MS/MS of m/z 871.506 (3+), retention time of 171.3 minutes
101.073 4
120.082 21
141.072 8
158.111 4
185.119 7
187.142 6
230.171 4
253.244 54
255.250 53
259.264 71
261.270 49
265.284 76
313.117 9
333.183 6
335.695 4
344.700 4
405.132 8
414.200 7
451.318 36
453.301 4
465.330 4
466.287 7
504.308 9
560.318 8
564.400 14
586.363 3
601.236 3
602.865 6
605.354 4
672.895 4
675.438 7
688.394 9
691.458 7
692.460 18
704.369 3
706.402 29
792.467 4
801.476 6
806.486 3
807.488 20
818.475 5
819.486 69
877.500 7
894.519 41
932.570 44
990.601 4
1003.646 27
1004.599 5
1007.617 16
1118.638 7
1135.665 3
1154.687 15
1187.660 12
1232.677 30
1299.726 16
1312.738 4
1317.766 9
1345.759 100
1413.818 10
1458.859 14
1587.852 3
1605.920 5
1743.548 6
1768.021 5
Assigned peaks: 451.318 (y1 +K(tmtpro)); 564.400 (y2 +I); 692.460 (y3 +Q); 807.488 (y4 +D); 894.519 (y5 +S); 504.308 (b2 +(tmtpro)-QA); 605.354 (b3 +T); 706.402 (b4 +T); 819.486 (b5 +I); 932.570 (b6 +I); 1118.638 (b8 +AD); 1232.677 (b9 +N); 1345.759 (b10 +I); 1605.920 (b12 +IF); 675.438 (y3-NH3); 877.500 (y5-NH3); 688.394 (b4-H2O); 801.476 (b5-H2O); 1317.766 (a10); 414.200 (int IADN); 120.082 (imm. F)
Best candidate: (tmtpro)-QATTIIADNIIFLSDQIK(tmtpro)
Estimated probability: 99%
Mods: a TMTpro tag on the N-terminus and a TMTpro tag on K18
Calculated mass: 2611.5082 Da
Bonds covered: 14 of 17
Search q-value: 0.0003
Residues whose order the peaks leave open: Q1-A2, A7-D8, I11-F12

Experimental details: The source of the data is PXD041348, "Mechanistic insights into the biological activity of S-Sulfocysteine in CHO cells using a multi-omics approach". The sample was prepared from Cricetulus griseus. Sample details: run type: fraction series; strain: CHO-K1 GS; material: cells; extract: tryptic peptides, high pH reversed-phase fraction; fraction: fraction 1. Digestion: trypsin. The instrument was timsTOF Pro.